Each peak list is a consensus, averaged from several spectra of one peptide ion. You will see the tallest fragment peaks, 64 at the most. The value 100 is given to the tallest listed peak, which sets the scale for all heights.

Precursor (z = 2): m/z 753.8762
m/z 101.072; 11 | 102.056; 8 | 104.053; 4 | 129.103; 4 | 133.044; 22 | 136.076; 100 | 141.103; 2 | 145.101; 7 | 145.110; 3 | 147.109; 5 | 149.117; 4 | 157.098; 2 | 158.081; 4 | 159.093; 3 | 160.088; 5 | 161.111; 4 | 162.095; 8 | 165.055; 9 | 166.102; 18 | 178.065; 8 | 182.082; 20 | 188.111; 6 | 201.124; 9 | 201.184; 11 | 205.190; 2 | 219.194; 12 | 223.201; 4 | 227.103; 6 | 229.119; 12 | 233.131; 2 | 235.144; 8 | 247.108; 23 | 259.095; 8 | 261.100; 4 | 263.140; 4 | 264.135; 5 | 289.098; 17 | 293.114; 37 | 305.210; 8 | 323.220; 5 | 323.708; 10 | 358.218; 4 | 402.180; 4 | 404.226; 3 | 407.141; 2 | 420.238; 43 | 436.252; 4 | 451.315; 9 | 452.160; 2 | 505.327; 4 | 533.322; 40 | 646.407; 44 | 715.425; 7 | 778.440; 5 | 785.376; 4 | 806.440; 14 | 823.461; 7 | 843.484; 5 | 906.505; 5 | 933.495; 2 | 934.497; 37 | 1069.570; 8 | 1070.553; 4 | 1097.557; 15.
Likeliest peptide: [iTRAQ8plex]-DILC[Carbamidomethyl]QYVEY
Match confidence: 99%
Close rivals: none
Mods: an iTRAQ 8-plex tag on the N-terminus and carbamidomethylation on C4; Formula: C61[13C]7H103N14[15N]O21S; Share of listed intensity explained: 67%; Bonds covered: 7 of 8; Source protein: Ribonucleoside-diphosphate reductase 1 subunit beta (nrdB, P69924); Position in protein: 303-311; Taxon: Escherichia coli
Explained peaks:
mz,ion
101.072,Imm-Q
102.056,Imm-E
133.044,Imm-C(cam)
136.076,Imm-Y
182.082,y_1
201.124,internal-VE-CO
229.119,internal-VE
235.144,internal-YV-CO
261.100,internal-C[Carbamidomethyl]Q-CO
263.140,internal-YV
289.098,internal-C[Carbamidomethyl]Q
293.114,y_2-H2O
305.210,cleaved tag
402.180,internal-LC[Carbamidomethyl]Q
420.238,b_1
452.160,internal-C[Carbamidomethyl]QY
505.327,a_2
533.322,b_2
646.407,b_3
778.440,a_4
806.440,b_4
906.505,a_5
934.497,b_5
1069.570,a_6
1097.557,b_6

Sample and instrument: The sample material stems from Escherichia coli. The fragmentation method was HCD.